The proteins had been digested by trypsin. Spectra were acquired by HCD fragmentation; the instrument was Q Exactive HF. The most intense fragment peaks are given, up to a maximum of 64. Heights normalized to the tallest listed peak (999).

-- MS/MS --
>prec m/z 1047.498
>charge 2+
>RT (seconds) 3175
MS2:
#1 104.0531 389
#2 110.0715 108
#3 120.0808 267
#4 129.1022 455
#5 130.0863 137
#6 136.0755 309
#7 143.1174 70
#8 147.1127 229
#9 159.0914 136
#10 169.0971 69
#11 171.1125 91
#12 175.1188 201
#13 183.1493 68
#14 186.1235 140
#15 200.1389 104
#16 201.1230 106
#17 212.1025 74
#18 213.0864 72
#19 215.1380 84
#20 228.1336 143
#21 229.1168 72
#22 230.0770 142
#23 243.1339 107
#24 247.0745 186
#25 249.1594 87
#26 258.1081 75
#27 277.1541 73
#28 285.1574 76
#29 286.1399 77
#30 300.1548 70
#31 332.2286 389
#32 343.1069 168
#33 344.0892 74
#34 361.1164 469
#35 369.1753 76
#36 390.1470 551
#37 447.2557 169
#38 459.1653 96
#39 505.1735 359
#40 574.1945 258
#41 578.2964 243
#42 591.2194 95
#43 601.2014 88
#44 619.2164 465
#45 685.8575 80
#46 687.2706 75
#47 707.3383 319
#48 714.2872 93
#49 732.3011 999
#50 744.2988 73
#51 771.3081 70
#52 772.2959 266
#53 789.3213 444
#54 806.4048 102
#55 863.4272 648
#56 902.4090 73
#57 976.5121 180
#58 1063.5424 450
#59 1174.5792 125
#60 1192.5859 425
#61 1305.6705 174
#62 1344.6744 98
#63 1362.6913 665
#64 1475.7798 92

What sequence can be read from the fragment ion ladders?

Taking the precursor at m/z 1047.498 with its charge of 2+, we get a neutral mass of 2092.981 Da.

y ions in order from the C-terminus, measured from water plus a proton (19.018):
y1 147.1127: +128.0949 = K
y3 332.2286: +185.1159 = maybe G + K; order not shown
y4 447.2557: +115.0271 = D
y5 578.2964: +131.0407 = M
y6 707.3383: +129.0419 = E
y7 806.4048: +99.0665 = V
y8 863.4272: +57.0224 = G
y9 976.5121: +113.0849 = L/I
y10 1063.5424: +87.0303 = S
y11 1192.5859: +129.0435 = E
y12 1305.6705: +113.0846 = L/I
y13 1362.6913: +57.0208 = G
y14 1475.7798: +113.0885 = L/I
Final y -> MH+: 618.21 = an open gap

The b series is read from the N-terminus and starts from a proton (1.007):
b ion 390.1470: +389.1397 = an open gap
b ion 505.1735: +115.0265 = D
b ion 619.2164: +114.0429 = N
b ion 732.3011: +113.0847 = L/I
b ion 789.3213: +57.0202 = G
b ion 902.4090: +113.0877 = L/I

What the steps support is [389.1397]DNLGLESLGVEMD[185.1159]K; they leave the rest open. Read L as L or I.

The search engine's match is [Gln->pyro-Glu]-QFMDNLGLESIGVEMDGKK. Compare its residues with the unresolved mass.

The gap of 389.1397 is [Gln->pyro-Glu]-QFM, calculated 389.141.
The gap of 185.1159 is GK, calculated 185.116.
Calculated mass 2092.981 Da; observed 2092.981 Da.

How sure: firm, 99%
Ions assigned:
104.0531 → imm(M)
120.0808 → imm(F)
129.1022 → y1-H2O
130.0863 → y1-NH3
143.1174 → int. LG-CO
147.1127 → y1
171.1125 → int. LG
186.1235 → int. GK
200.1389 → int. NL-CO
201.1230 → int. SI
215.1380 → int. LE-CO
228.1336 → int. NL
229.1168 → int. VE
230.0770 → int. DN
243.1339 → int. LE
247.0745 → int. MD
285.1574 → int. NLG
286.1399 → int. GVE
300.1548 → int. GLE
332.2286 → y3
361.1164 → int. MDN
390.1470 → b3
447.2557 → y4
505.1735 → b4
578.2964 → y5
591.2194 → a5
601.2014 → b5-H2O
619.2164 → b5
707.3383 → y6
714.2872 → b6-H2O
732.3011 → b6
771.3081 → b7-H2O
772.2959 → b7-NH3
789.3213 → b7
806.4048 → y7
863.4272 → y8
902.4090 → b8
976.5121 → y9
1063.5424 → y10
1174.5792 → y11-H2O
1192.5859 → y11
1305.6705 → y12
1344.6744 → y13-H2O
1362.6913 → y13
1475.7798 → y14